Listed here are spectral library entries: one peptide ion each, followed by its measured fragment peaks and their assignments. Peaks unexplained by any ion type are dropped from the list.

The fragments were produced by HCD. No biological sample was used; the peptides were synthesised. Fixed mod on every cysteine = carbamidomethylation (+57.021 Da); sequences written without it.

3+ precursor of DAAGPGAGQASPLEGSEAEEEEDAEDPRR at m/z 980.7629
127.087 = 6 <int GP-CO>
155.082 = 13 <int GP>
159.077 = 12 <a2>
175.119 = 35 <y1>
183.149 = 6 <int PL-CO>
186.087 = 5 <int GQ>
187.071 = 16 <b2>
211.144 = 4 <int PL>
212.103 = 9 <int GPG>
213.086 = 3 <int DP>
214.640 = 29 <y3^2+>
226.119 = 8 <int AGP>
254.161 = 12 <int PR>
257.125 = 5 <int AGQ>
258.108 = 5 <b3>
283.140 = 12 <int AGPG>
315.131 = 4 <b4>
372.194 = 4 <y6^2+>
394.171 = 4 <b5-H2O>
410.262 = 9 <y3-H2O>
411.246 = 22 <y3-NH3>
428.273 = 100 <y3>
451.194 = 8 <b6-H2O>
482.235 = 3 <int PGAGQA>
484.240 = 3 <int PLEGS>
522.234 = 4 <b7-H2O>
543.302 = 3 <y4>
726.351 = 3 <y6-NH3>
743.380 = 12 <y6>
859.859 = 6 <y15^2+>
924.387 = 3 <y16^2+>
1029.449 = 11 <y18^2+>
1072.972 = 7 <y19^2+>
1108.484 = 6 <y20^2+>
1201.034 = 6 <y22^2+>
Estimated probability: 99%

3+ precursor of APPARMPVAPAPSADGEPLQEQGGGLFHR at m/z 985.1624
141.102 = 30 <a2>
169.097 = 24 <b2>
175.119 = 29 <y1>
183.149 = 19 <int PL-CO>
211.144 = 14 <int PL>
258.107 = 7 <int QE>
312.178 = 18 <y2>
339.202 = 23 <int PLQ>
371.154 = 27 <int PSAD>
410.728 = 12 <b8^2+>
446.250 = 13 <b9^2+>
459.248 = 22 <y3>
468.242 = 8 <int EPLQ>
494.773 = 11 <b10^2+>
555.777 = 7 <y10-H2O^2+>
556.270 = 20 <y10-NH3^2+>
557.218 = 23 <int PSADGE>
624.327 = 15 <b6>
629.350 = 8 <y5>
661.335 = 17 <y12-NH3^2+>
669.849 = 51 <y12^2+>
686.371 = 14 <y6>
743.394 = 50 <y7>
792.458 = 18 <a8>
820.450 = 35 <b8>
854.431 = 9 <y8-NH3>
863.496 = 27 <a9>
871.454 = 45 <y8>
891.486 = 83 <b9>
938.946 = 7 <y18-H2O^2+>
947.961 = 13 <y18^2+>
982.494 = 9 <y9-H2O>
983.481 = 7 <y19^2+>
988.541 = 10 <b10>
1000.496 = 55 <y9>
1031.582 = 45 <a11>
1059.576 = 75 <b11>
1111.534 = 13 <y10-NH3>
1128.555 = 46 <y10>
1241.639 = 14 <y11>
1338.691 = 100 <y12>
1393.199 = 9 <y27^2+>
1393.695 = 22 <y27^2+ isotope>
1429.726 = 15 <b15>
1430.736 = 16 <b15 isotope>
1524.752 = 16 <y14>
1587.795 = 16 <a17>
1615.792 = 31 <b17>
1639.780 = 10 <y15>
Estimated probability: 99%